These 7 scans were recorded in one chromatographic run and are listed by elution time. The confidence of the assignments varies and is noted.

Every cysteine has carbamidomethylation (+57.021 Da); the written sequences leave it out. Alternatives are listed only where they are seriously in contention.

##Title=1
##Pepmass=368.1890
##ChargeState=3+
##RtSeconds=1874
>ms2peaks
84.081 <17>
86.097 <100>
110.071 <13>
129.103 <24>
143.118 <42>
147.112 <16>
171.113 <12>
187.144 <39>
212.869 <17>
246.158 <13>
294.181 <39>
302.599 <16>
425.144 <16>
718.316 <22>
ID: VATLGHDDFK (prob. 90%)
Bond coverage: 4 of 9; Order taken from the database: V1-A2, T3-L4, G5-D8
Annotation: 147.112 is y1; 294.181 is y2; 718.316 is y6; 171.113 is b2; 129.103 is y1-H2O; 143.118 is a2; 425.144 is internal-GHDD; 84.081 is K-NH3 immonium; 86.097 is L/I immonium; 110.071 is H immonium

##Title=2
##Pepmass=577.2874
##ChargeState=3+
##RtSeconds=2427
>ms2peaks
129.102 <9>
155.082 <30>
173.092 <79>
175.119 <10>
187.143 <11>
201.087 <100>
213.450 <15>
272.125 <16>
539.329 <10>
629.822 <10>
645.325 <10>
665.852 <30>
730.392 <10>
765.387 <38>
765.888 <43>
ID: AEAEADAERITAQAQR (prob. 90%)
Bond coverage: 4 of 15; Order taken from the database: A1-E2, E4-A5, D6-Q15
Annotation: 175.119 is y1; 629.822 is y11²⁺; 765.387 is y14²⁺; 201.087 is b2; 272.125 is b3; 173.092 is a2; 765.888 is y14²⁺+i

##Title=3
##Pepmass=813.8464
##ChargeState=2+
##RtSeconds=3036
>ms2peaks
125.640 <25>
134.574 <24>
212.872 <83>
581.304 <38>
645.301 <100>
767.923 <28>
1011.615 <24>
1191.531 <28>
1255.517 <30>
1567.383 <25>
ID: NEQGEFNYPPM(+15.99)ER (prob. 60%)
Annotation: 645.301 is y5; 1255.517 is y10; 581.304 is y5-CH4SO

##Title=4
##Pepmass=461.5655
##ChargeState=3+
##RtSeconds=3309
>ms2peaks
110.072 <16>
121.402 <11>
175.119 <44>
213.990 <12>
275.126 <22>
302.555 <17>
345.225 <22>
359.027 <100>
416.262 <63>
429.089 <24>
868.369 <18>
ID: HHSYLDDVAAVR (prob. 90%)
Bond coverage: 4 of 11; Source protein: Type II 3-dehydroquinate dehydratase (aroQ, A0ACD4BAY3); Protein positions: 113-124; Order taken from the database: S3-V8, A10-V11
Annotation: 175.119 is y1; 345.225 is y3; 416.262 is y4; 275.126 is b2; 110.072 is H immonium

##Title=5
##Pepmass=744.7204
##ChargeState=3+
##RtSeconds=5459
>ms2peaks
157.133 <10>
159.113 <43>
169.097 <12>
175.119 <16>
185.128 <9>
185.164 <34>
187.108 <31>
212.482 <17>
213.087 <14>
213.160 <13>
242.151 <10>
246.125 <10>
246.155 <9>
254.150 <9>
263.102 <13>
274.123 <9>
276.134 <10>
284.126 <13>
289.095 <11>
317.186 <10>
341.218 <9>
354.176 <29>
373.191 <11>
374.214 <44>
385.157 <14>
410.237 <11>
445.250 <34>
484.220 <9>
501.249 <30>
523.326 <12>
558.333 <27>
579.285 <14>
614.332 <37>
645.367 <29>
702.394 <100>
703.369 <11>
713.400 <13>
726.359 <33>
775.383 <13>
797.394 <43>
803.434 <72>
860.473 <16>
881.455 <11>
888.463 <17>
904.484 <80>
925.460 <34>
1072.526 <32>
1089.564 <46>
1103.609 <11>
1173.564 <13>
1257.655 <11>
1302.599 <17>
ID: VIQCIVFDPAGQTTGSLAGAAR (prob. 99%)
Bond coverage: 17 of 21; Source protein: Septum formation-related domain-containing protein (F6W70_09430, A0AAD3X7P6); Protein positions: 150-171; Order taken from the database: V1-I2, P9-A10, G11-Q12, G19-A20
Annotation: 175.119 is y1; 246.155 is y2; 374.214 is y4; 445.250 is y5; 558.333 is y6; 645.367 is y7; 702.394 is y8; 803.434 is y9; 904.484 is y10; 1089.564 is y12; 1257.655 is y14; 213.160 is b2; 341.218 is b3; 501.249 is b4; 614.332 is b5; 713.400 is b6; 860.473 is b7; 484.220 is b4-NH3; 185.164 is a2; 157.133 is internal-LA-CO; 169.097 is internal-PA; 185.128 is internal-LA; 213.087 is internal-DP; 242.151 is internal-IQ; 246.125 is internal-CI-CO; 263.102 is internal-FD; 274.123 is internal-CI; 284.126 is internal-DPA; 289.095 is internal-QC; 354.176 is internal-PAGQ; 373.191 is internal-CIV

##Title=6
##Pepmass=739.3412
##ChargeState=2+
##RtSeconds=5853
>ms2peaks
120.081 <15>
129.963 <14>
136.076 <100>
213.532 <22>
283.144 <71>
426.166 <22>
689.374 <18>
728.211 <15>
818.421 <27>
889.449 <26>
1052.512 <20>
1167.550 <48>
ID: YFDYAEGALSWR (prob. 90%)
Bond coverage: 5 of 11; Order taken from the database: Y1-F2, G7-R12
Annotation: 689.374 is y6; 818.421 is y7; 889.449 is y8; 1052.512 is y9; 1167.550 is y10; 426.166 is b3; 283.144 is a2; 120.081 is F immonium; 136.076 is Y immonium

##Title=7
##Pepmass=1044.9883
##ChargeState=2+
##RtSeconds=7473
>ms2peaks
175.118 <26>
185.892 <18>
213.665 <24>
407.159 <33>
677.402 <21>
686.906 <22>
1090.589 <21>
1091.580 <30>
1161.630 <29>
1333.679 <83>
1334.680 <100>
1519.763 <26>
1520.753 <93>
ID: AYDGYWGDAGQIDEIIFR (prob. 90%)
Bond coverage: 7 of 17; Order taken from the database: A1-G4, G7-D8, G10-D13, E14-F17
Annotation: 175.118 is y1; 677.402 is y5; 1090.589 is y9; 1161.630 is y10; 1333.679 is y12; 1519.763 is y13; 407.159 is b4; 1334.680 is y12+i

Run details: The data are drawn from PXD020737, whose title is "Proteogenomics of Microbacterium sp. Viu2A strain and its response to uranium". The specimen is from Microbacterium sp. Shotgun proteomics of the bacterium Microbacterium sp. Viu2A exposed to 10 µM uranyl nitrate versus an unexposed control. Cells were sampled 30 min, 4 h and 24 h after exposure, and proteins were identified against a database derived from the strain's complete genome. Proteins separated briefly by SDS-PAGE, excised as polyacrylamide bands, trypsin-digested; peptides analysed by nanoLC-MS/MS on a Q Exactive HF with a 180-min gradient. Sample details: strain: Viu2A. Proteolysis: trypsin. MS/MS acquired on Q Exactive HF.